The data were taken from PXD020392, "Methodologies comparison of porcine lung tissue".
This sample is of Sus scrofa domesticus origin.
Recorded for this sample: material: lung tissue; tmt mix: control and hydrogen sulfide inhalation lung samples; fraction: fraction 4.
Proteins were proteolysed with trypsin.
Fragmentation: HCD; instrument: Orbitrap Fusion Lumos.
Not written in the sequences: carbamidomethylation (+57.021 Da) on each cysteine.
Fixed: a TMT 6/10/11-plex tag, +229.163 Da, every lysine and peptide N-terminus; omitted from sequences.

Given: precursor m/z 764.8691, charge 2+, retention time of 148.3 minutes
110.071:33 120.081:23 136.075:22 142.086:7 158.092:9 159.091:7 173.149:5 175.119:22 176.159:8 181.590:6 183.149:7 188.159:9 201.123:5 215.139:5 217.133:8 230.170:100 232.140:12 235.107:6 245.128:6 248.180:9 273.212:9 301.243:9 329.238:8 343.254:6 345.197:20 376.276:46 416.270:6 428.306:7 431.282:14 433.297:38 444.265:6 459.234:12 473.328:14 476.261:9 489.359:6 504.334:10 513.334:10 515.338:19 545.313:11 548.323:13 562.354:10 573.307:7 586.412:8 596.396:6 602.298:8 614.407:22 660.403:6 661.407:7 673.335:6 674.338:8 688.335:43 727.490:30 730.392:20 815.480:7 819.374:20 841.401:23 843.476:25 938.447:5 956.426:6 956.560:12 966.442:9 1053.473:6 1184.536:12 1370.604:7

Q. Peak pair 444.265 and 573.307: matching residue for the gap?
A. Observed 129.042, residue mass 129.043, matched to glutamate (E).

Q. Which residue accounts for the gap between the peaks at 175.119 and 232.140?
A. A difference of 57.021 is observed; it matches glycine (G), residue mass 57.021.

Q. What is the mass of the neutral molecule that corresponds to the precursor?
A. It is 1527.724 Da, since (m/z − 1.00728) × 2 gives that value.

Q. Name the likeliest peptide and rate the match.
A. DVEDMFSPFGR
Estimated confidence: 0.99

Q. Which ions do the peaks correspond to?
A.
120.081  imm F
158.092  y1-NH3
175.119  y1
230.170  whole tag
232.140  y2
345.197  b1
416.270  a2
444.265  b2
459.234  y4-NH3
476.261  y4
545.313  a3
573.307  b3
688.335  b4
819.374  b5
841.401  y7
938.447  a6
956.426  y8
966.442  b6
1053.473  b7
1184.536  y10

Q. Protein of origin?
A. ELAV-like protein (ELAVL1, A0A8D1MVT4), residues 121 to 131.